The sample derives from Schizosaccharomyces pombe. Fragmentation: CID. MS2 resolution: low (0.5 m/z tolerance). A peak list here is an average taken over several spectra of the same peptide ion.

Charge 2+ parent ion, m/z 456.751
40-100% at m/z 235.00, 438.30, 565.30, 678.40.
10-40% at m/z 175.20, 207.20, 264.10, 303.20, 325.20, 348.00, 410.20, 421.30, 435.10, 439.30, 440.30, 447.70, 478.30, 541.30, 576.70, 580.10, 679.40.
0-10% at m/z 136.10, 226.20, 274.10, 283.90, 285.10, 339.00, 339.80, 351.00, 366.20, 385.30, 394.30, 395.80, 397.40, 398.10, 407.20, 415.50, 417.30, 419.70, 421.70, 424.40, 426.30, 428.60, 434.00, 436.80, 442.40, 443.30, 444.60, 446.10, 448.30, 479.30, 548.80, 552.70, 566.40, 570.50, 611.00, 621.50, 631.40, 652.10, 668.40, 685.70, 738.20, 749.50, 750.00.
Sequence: YAISGFVR
Reliability: 0.99
Mods: none
Molecular formula: C43H65N11O11
Theoretical neutral mass: 911.4865 Da
Organism: Schizosaccharomyces pombe
Residues the ladder does not order: none
Assignments: y6 678.40 | y5 565.30 | b2 235.00 | y4 478.30 | precursor-H2O++ 447.70 | y3 421.30 | a2 207.20 | b3 348.00 | y1 175.20 | y6 M+1 679.40 | b4 435.10 | y6++ 339.80 | y5 M+1 566.40 | y7 749.50 | y4 M+1 479.30 | b4-H2O 417.30 | y2 274.10